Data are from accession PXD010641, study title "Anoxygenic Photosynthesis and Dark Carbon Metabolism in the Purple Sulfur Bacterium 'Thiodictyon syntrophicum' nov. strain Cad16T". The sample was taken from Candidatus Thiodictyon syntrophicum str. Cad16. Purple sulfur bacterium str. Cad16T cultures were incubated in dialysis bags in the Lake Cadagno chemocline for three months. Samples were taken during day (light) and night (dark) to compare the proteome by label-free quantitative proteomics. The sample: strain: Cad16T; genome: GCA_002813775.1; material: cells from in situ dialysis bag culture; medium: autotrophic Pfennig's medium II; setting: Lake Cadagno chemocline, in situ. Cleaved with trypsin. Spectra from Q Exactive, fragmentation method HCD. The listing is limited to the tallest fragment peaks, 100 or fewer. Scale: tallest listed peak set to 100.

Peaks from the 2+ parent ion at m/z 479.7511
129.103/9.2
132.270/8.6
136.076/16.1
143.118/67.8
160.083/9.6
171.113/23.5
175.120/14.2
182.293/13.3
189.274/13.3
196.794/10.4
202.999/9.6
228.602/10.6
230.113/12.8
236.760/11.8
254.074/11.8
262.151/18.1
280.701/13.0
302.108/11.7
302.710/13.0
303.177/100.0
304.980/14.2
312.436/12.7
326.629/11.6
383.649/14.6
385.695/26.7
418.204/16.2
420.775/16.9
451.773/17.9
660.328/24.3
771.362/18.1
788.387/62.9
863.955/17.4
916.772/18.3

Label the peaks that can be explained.
mz,ion
175.120,y1
303.177,y2
418.204,y3
660.328,y5
788.387,y6
171.113,b2
771.362,y6-NH3
385.695,y6-H2O(2+)
143.118,a2

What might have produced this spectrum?
AVQELDQR - very strong

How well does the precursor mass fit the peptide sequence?
The m/z should be 479.7513 in theory, so the error is -0.3 ppm.

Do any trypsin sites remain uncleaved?
Missed cleavages: none.

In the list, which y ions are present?
y1, y2, y3, y5 and y6.

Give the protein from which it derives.
Nitric oxide reductase activation protein (cbbO, H9ZYN2), residues 699 to 706.